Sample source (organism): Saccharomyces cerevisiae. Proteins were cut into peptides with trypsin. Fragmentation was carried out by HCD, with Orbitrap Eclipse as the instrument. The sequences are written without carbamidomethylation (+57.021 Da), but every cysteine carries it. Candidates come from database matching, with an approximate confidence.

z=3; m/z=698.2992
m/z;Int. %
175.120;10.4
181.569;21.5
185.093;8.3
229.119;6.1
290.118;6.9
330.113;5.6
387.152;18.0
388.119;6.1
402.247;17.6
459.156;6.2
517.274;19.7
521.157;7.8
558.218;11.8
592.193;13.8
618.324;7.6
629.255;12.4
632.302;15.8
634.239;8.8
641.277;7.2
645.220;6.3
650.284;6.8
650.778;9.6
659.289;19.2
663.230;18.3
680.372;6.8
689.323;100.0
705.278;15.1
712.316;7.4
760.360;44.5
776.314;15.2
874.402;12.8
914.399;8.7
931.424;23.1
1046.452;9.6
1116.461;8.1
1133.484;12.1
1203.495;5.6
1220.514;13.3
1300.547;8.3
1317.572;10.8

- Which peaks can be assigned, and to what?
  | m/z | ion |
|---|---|
| 175.120 | y1 +R |
| 402.247 | y3 +NL |
| 517.274 | y4 +D |
| 632.302 | y5 +D |
| 689.323 | y6 +G |
| 760.360 | y7 +A |
| 874.402 | y8 +N |
| 931.424 | y9 +G |
| 1046.452 | y10 +D |
| 1133.484 | y11 +S |
| 1220.514 | y12 +S |
| 1317.572 | y13 +P |
| 659.289 | y13 2+ |
| 229.119 | b2 +ID |
| 634.239 | b5 +EEM(+15.99) |
| 705.278 | b6 +A |
| 776.314 | b7 +A |
| 914.399 | y9-NH3 |
| 1116.461 | y11-NH3 |
| 1203.495 | y12-NH3 |
| 1300.547 | y13-NH3 |
| 650.284 | y13-H2O 2+ |
| 650.778 | y13-NH3 2+ |
| 641.277 | b6-CH4SO |
| 712.316 | b7-CH4SO |
| 185.093 | PS internal |
| 290.118 | M(+15.99)AA internal |
| 387.152 | PSSD internal |
| 521.157 | DEEM(+15.99) internal |
| 558.218 | PSSDGN internal |

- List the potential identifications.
  IDEEM(+15.99)AAPSSDGNAGDDNLR
Reliability: very high, 99%
Lower-ranked matches: n/a

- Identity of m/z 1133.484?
  The ion y11 accounts for m/z 1133.484: the last 11 residues (SDGNAGDDNLR), charge 1+.

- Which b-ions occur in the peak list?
  b2, b5, b6 and b7.